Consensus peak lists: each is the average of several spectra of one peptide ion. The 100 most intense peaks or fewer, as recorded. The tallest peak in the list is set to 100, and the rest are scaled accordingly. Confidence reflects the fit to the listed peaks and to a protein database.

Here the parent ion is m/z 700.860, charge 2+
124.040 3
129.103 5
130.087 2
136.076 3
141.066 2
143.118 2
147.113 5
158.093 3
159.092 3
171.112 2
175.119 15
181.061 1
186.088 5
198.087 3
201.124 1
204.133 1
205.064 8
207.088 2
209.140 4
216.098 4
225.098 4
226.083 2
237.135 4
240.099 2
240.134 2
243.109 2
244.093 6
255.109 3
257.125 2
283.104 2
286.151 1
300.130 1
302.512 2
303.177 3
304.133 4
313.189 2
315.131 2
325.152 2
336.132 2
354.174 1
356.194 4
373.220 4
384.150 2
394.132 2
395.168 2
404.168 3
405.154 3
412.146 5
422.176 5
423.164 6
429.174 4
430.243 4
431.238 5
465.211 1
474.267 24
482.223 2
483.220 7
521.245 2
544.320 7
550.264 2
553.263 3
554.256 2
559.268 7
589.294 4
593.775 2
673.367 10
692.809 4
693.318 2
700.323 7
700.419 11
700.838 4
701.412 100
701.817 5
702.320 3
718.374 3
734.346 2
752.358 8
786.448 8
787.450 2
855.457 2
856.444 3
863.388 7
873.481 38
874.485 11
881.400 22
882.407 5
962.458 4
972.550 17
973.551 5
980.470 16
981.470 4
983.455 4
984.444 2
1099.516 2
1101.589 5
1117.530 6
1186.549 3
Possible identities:
  GGANEVSLEIQQR | 99%
PTMs: none
Elemental formula: C57H97N19O22
Theoretical neutral mass: 1399.7056 Da
Share of listed intensity explained: 27%
Source protein: 2-methylcitrate synthase (prpC, P31660)
Ion assignments: 158.093 a3, 175.119 y1, 186.088 b3, 243.109 int GAN, 283.104 b4-NH3, 286.151 y2-NH3, 300.130 b4, 303.177 y2, 315.131 int ANE, 412.146 b5-NH3, 429.174 b5, 431.238 y3, 544.320 y4, 673.367 y5, 786.448 y6, 787.450 y6 isotope, 856.444 y7-NH3, 873.481 y7, 874.485 y7 isotope, 972.550 y8, 973.551 y8 isotope, 1101.589 y9

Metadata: Organism(s): Escherichia coli. Fragmentation by HCD.